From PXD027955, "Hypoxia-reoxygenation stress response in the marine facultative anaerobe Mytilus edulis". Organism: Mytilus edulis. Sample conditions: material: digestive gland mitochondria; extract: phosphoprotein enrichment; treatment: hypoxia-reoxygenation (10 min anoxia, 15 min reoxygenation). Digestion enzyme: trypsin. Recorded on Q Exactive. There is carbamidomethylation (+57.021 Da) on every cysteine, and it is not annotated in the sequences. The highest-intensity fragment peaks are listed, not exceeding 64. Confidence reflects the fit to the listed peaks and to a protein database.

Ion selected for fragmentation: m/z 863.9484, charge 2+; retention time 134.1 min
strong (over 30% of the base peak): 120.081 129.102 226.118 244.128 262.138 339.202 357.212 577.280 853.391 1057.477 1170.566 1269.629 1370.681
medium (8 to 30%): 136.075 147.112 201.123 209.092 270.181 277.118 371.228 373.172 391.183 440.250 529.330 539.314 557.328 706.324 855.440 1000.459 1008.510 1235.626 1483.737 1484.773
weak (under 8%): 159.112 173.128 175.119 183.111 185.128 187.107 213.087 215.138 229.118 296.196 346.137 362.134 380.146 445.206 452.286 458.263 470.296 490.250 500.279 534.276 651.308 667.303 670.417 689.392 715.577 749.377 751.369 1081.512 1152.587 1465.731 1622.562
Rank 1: DKLTVIGFFESVEDK
Certainty: 0.99
Mods: none; Chemical formula: C79H123N17O26; Calculated monoisotopic mass: 1725.8825 Da; Precursor mass error: -0.2 ppm; Intensity explained: 79%; Taxon: Mytilus edulis; Precursor neutral mass: 1725.882 Da
Explained peaks: {"imm F": 120.081, "y1-H2O": 129.102, "y1": 147.112, "SV-CO internal": 159.112, "TV-CO internal": 173.128, "TV-H2O internal": 183.111, "SV internal": 187.107, "TV internal": 201.123, "LT internal": 215.138, "b2-H2O": 226.118, "VE internal": 229.118, "b2": 244.128, "y2": 262.138, "VIG internal": 270.181, "FE internal": 277.118, "b3-H2O": 339.202, "b3": 357.212, "TVIG internal": 371.228, "y3-H2O": 373.172, "y3": 391.183, "b4-H2O": 440.250, "b4": 458.263, "y4": 490.250, "a5": 529.330, "b5-H2O": 539.314, "b5": 557.328, "y5": 577.280, "b6": 670.417, "y6": 706.324, "y7": 853.391, "precursor-NH3++": 855.440, "y8": 1000.459, "y9": 1057.477, "y10": 1170.566, "y11": 1269.629, "y12": 1370.681}